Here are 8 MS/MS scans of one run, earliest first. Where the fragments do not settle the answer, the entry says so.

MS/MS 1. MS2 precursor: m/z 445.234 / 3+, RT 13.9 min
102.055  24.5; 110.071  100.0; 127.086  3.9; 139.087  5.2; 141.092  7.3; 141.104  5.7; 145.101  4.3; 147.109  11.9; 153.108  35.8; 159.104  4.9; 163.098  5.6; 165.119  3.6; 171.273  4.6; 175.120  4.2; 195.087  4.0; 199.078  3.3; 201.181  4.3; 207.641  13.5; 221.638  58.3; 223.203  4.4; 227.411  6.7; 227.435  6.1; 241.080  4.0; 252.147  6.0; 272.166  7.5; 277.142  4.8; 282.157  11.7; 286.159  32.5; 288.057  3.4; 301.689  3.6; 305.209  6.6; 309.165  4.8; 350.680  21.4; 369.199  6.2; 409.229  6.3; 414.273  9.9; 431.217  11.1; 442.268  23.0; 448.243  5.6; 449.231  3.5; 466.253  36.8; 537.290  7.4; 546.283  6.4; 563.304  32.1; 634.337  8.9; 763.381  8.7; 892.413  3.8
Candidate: [iTRAQ8plex]-HEEAPGHRP [0.99]
Modifications: an iTRAQ 8-plex tag on the N-terminus
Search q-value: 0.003
Peak labels:
* 102.06 = immonium E
* 110.07 = immonium H
* 195.09 = internal GH
* 221.64 = b1++
* 272.17 = y2
* 282.16 = y5++
* 286.16 = b2++
* 305.21 = whole tag
* 350.68 = b3++
* 409.23 = y3
* 414.27 = a1
* 442.27 = b1
* 466.25 = y4
* 546.28 = y5-NH3
* 563.30 = y5
* 634.34 = y6
* 763.38 = y7
* 892.41 = y8

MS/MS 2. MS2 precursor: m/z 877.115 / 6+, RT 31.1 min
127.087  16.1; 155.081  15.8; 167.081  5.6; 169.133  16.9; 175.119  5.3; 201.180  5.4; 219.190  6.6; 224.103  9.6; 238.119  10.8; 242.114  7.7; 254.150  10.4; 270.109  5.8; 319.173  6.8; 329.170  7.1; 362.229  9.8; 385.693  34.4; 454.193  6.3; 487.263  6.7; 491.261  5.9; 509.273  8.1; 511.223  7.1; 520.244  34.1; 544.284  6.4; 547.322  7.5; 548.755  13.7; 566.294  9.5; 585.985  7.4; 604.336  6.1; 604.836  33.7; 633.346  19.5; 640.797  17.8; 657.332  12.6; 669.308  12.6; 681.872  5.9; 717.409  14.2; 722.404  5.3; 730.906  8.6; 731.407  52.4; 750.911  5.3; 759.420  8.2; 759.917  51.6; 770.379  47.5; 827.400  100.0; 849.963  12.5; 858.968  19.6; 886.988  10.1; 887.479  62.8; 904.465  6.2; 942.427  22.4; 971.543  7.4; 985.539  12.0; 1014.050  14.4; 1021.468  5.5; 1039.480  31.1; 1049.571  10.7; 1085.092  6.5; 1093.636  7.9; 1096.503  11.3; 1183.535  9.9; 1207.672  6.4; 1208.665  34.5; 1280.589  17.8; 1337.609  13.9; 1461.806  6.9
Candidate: [iTRAQ8plex]-EK[iTRAQ8plex]TIANQAVPFSAC[Carbamidomethyl]TMLLDSEVYNM[Oxidation]PLESQGDE[Carbamidomethyl]NK[iTRAQ8plex]SVR [0.15] / [iTRAQ8plex]-EK[iTRAQ8plex]TIANQAVPFSAC[Carbamidomethyl]TM[Oxidation]LLDSEVYNMPLESQGDE[Carbamidomethyl]NK[iTRAQ8plex]SVR [0.10] / [iTRAQ8plex]-EK[iTRAQ8plex]TIANQAVPFSAC[Carbamidomethyl]TMLLDSEVYNMP[Oxidation]LESQGDE[Carbamidomethyl]NK[iTRAQ8plex]SVR [0.05] / [iTRAQ8plex]-EK[iTRAQ8plex]TIANQAVP[Oxidation]FSAC[Carbamidomethyl]TMLLDSEVYNMPLESQGDE[Carbamidomethyl]NK[iTRAQ8plex]SVR [0.05]
Too few site-determining ions to place the modification firmly.
Peak labels, assuming the first:
* 175.12 = y1
* 547.32 = y6++
* 604.84 = y7++
* 633.35 = y8++
* 1093.64 = y6
* 1208.67 = y7

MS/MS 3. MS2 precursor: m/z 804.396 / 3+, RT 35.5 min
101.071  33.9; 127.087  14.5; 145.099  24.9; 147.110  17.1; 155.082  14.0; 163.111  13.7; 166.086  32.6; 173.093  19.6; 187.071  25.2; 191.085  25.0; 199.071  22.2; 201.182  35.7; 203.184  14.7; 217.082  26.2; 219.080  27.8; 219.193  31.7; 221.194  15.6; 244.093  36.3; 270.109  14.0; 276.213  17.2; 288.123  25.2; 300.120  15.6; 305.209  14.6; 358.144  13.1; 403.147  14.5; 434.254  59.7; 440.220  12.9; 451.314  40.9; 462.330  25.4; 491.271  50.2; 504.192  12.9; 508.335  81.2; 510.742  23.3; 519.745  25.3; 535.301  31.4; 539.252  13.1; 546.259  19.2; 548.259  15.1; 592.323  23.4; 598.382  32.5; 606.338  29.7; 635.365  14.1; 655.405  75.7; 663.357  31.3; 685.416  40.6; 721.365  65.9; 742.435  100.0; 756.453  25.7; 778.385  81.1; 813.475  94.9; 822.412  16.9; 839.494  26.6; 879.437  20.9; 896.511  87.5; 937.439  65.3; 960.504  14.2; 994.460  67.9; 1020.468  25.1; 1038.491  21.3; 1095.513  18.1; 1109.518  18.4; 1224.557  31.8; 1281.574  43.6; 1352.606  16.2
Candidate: no confident match

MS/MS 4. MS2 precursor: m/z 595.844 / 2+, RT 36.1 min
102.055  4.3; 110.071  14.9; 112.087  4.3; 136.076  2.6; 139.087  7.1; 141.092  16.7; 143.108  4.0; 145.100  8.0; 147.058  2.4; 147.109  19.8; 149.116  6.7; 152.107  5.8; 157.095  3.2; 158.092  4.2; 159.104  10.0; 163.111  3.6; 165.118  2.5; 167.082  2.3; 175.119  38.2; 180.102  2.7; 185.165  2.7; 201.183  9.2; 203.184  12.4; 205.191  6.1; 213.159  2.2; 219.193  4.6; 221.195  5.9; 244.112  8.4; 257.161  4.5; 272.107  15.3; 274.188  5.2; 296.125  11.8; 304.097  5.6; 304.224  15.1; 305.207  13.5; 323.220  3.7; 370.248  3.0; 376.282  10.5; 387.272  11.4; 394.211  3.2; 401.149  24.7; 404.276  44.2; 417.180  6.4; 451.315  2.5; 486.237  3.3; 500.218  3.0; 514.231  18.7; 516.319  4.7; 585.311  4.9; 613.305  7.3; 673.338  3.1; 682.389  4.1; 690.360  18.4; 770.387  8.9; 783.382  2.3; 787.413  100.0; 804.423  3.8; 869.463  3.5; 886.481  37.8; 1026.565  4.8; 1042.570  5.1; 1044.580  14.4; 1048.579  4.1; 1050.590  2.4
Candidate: [iTRAQ8plex]-VPC[Propionamide]ELVR [0.90]
Modifications: an iTRAQ 8-plex tag on the N-terminus and propionamide on C3
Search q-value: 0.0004
Peak labels:
* 102.06 = immonium E
* 112.09 = immonium R-NH3
* 158.09 = y1-NH3
* 175.12 = y1
* 185.17 = internal LV-CO
* 213.16 = internal LV
* 244.11 = internal PC[Propionamide]-CO
* 257.16 = y2-NH3
* 272.11 = internal PC[Propionamide]
* 274.19 = y2
* 304.10 = internal C[Propionamide]E
* 370.25 = y3-NH3
* 376.28 = a1
* 387.27 = y3
* 394.21 = y6++
* 401.15 = internal PC[Propionamide]E
* 417.18 = internal C[Propionamide]EL
* 514.23 = internal PC[Propionamide]EL
* 516.32 = y4
* 613.31 = internal PC[Propionamide]ELV
* 673.34 = y5-NH3
* 690.36 = y5
* 770.39 = y6-NH3
* 787.41 = y6
* 804.42 = b4

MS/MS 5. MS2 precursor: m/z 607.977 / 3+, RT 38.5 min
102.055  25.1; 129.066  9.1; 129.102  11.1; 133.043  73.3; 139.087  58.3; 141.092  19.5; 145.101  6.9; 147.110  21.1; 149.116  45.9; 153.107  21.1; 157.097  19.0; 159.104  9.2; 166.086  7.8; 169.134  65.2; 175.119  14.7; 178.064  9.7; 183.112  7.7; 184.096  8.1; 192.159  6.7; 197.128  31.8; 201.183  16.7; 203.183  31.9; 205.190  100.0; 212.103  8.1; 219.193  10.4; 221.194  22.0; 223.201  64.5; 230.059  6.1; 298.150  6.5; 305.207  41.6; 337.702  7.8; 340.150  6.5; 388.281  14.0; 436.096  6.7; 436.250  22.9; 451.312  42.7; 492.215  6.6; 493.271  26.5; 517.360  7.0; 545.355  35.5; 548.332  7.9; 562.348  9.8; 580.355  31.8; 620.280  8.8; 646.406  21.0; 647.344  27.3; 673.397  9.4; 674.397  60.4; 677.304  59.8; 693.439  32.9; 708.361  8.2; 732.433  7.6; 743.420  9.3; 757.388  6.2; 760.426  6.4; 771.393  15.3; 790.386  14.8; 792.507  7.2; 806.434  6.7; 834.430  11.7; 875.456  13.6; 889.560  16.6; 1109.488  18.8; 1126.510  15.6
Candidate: [iTRAQ8plex]-MGPGIDRIGGAGMER picked at isotope +1 [0.90]
Modifications: an iTRAQ 8-plex tag on the N-terminus
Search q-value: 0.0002
Peak labels:
* 102.06 = immonium E
* 175.12 = y1
* 436.25 = b1
* 492.22 = y4
* 493.27 = b2
* 620.28 = y6
* 647.34 = b4
* 677.30 = y7
* 732.43 = a5
* 760.43 = b5
* 790.39 = y8
* 875.46 = b6

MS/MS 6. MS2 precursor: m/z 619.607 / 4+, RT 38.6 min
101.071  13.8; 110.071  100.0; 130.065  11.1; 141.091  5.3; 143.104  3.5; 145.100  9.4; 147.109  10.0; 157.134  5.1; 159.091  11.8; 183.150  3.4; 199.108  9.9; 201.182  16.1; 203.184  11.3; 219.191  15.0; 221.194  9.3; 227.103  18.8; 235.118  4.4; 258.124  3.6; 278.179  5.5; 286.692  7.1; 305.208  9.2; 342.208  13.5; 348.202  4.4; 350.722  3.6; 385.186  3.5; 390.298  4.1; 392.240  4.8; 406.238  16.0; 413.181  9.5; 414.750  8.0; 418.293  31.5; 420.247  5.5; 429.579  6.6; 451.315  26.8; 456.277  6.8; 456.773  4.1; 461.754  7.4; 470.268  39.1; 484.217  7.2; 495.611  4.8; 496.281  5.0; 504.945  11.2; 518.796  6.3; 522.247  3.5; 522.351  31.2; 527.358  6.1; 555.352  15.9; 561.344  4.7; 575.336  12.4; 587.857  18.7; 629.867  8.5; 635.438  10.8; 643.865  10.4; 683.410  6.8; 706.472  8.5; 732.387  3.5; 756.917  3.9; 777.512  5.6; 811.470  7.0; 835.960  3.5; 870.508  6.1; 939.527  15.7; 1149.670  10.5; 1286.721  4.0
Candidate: [iTRAQ8plex]-LHQQQPLHPEWAALAK[iTRAQ8plex] [0.99]
Modifications: an iTRAQ 8-plex tag on the N-terminus and an iTRAQ 8-plex tag on K16
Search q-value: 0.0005
Peak labels:
* 101.07 = immonium Q
* 110.07 = immonium H
* 159.09 = immonium W
* 199.11 = internal PE-CO
* 227.10 = internal PE
* 235.12 = internal HP
* 258.12 = internal WA
* 278.18 = b2++
* 305.21 = whole tag
* 342.21 = b3++
* 348.20 = internal PLH
* 390.30 = a1
* 406.24 = b4++
* 413.18 = internal PEW
* 418.29 = b1
* 429.58 = b8+++
* 451.32 = y1
* 461.75 = b5-NH3++
* 470.27 = b5++
* 484.22 = internal PEWA
* 504.95 = b10+++
* 518.80 = b6++
* 522.35 = y2
* 527.36 = a2
* 555.35 = b2
* 575.34 = b7++
* 635.44 = y3
* 643.87 = b8++
* 683.41 = b3
* 706.47 = y4
* 756.92 = b10++
* 777.51 = y5
* 811.47 = b4
* 939.53 = b5
* 1149.67 = b7
* 1286.72 = b8

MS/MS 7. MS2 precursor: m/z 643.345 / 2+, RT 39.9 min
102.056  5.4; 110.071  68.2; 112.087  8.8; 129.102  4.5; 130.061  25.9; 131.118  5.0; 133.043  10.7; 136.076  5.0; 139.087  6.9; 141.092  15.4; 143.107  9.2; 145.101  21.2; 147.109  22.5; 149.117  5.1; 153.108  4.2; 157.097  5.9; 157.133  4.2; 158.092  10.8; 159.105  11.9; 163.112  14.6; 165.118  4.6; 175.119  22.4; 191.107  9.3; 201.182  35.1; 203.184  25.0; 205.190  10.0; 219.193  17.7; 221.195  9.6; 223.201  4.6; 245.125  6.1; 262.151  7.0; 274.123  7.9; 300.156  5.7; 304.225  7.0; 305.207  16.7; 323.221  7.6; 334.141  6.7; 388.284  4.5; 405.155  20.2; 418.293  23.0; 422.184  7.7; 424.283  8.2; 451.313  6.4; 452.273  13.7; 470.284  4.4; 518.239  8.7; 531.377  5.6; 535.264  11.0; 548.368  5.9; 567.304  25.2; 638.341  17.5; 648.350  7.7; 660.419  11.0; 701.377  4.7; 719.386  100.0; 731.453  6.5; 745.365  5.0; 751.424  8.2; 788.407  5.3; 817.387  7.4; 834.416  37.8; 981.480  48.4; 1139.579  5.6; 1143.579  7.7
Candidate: [iTRAQ8plex]-FN[Deamidated]AILC[Carbamidomethyl]SR [0.99]
Modifications: an iTRAQ 8-plex tag on the N-terminus, deamidation on N2 and carbamidomethylation on C6
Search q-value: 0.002
Peak labels:
* 112.09 = immonium R-NH3
* 133.04 = immonium C(cam)
* 158.09 = y1-NH3
* 175.12 = y1
* 245.13 = y2-NH3
* 262.15 = y2
* 300.16 = internal N[Deamidated]AI
* 405.16 = y3-NH3
* 422.18 = y3
* 424.28 = a1
* 452.27 = b1
* 518.24 = y4-NH3
* 535.26 = y4
* 567.30 = b2
* 638.34 = b3
* 648.35 = y5
* 701.38 = y6-H2O
* 719.39 = y6
* 751.42 = b4
* 817.39 = y7-NH3
* 834.42 = y7

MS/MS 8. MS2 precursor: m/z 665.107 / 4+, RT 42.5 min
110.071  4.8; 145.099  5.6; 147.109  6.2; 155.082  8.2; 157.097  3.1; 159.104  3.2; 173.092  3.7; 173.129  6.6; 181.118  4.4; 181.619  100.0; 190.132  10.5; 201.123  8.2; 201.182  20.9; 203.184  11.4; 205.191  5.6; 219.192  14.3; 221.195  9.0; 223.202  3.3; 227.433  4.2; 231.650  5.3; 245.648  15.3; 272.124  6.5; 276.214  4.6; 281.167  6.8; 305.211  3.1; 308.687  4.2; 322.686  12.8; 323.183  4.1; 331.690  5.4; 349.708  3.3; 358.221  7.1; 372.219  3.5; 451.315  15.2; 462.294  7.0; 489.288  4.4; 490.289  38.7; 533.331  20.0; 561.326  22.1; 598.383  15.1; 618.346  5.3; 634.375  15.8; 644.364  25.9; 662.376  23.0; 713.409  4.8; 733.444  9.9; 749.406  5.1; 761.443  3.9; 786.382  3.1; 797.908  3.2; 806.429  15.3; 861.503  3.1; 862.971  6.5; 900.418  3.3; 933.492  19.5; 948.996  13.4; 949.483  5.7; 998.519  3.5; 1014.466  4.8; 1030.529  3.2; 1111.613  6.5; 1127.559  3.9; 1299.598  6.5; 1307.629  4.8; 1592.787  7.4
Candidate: no confident match

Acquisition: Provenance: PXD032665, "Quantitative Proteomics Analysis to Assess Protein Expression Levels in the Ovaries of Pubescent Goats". Sampled organism(s): Capra hircus. The sample: strain: Anhui white goat; material: ovary; itraq mix: prepubertal and pubertal ovaries. Enzyme: trypsin. The measurements were made on Q Exactive HF.